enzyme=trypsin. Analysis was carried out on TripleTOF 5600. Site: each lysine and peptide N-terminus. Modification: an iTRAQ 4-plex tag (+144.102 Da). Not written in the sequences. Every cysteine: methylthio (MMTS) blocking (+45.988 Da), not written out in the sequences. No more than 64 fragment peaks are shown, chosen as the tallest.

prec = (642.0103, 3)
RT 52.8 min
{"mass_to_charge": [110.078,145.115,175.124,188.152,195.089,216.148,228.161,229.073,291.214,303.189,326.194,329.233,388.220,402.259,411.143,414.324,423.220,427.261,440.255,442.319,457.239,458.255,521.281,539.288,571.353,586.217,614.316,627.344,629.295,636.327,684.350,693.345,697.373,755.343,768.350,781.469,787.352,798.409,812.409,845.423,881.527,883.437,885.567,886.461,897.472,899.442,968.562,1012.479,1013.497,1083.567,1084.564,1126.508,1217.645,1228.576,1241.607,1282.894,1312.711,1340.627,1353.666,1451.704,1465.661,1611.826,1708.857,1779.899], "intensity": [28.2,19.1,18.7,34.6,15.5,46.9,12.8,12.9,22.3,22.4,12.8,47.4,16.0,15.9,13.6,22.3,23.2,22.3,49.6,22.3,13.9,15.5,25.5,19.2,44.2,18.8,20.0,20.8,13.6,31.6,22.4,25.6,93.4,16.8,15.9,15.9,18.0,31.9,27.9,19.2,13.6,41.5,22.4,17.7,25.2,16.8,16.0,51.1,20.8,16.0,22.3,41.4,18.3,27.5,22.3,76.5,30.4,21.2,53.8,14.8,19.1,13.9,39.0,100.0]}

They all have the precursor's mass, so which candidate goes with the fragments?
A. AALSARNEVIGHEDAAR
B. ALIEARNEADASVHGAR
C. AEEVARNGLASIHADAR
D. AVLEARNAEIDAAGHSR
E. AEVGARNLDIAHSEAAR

B - ALIEARNEADASVHGAR.

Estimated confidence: 99%
Peak annotations:
y7 697.373
y13 1353.666
y10 1012.479
b2 329.233
b1 216.148
b4 571.353
y9 883.437
y11 1126.508
y16 1708.857
a1 188.152
y15(2+) 798.409
precursor-NH3(3+) 636.327
y8 812.409
b12-H2O(2+) 684.350
a3 414.324
b3 442.319
b10(2+) 614.316
y14-NH3 1465.661
b6-NH3 781.469
internal HG 195.089